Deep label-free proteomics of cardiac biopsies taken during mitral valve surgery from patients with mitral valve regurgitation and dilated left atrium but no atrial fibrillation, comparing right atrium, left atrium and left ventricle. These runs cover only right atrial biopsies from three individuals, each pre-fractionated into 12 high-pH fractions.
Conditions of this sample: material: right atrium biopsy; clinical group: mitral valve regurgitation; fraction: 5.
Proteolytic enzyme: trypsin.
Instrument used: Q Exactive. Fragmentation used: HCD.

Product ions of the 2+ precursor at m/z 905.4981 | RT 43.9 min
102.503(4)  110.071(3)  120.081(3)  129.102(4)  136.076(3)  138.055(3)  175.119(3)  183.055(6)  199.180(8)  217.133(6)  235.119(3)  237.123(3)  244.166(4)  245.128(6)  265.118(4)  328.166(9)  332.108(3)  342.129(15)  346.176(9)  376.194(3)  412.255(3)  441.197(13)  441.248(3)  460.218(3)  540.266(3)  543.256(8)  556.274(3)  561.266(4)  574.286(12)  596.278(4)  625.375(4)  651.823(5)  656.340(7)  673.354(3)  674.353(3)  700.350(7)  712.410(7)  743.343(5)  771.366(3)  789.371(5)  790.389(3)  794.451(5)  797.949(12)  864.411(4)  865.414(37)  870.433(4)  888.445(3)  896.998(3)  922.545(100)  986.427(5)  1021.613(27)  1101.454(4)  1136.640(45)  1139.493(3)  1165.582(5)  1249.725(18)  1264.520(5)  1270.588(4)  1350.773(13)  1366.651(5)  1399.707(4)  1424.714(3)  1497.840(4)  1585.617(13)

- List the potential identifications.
  AGSPFTIDVPISGRPAPK
Estimated confidence: secure
Alternatives: none in contention

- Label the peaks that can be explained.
  immonium F 120.08, y1-H2O 129.10, PF-CO internal 217.13, y2 244.17, PF internal 245.13, PFT-H2O internal 328.17, PFT internal 346.18, y4 412.26, b5 460.22, b6-H2O 543.26, b6 561.27, PFTID internal 574.29, y6 625.38, b7-H2O 656.34, PFTIDV internal 673.35, b7 674.35, y7 712.41, b8-H2O 771.37, b8 789.37, y15^2 797.95, b9-H2O 870.43, b9 888.45, y9 922.55, y10 1021.61, y11 1136.64, y12 1249.73, y13 1350.77, y14 1497.84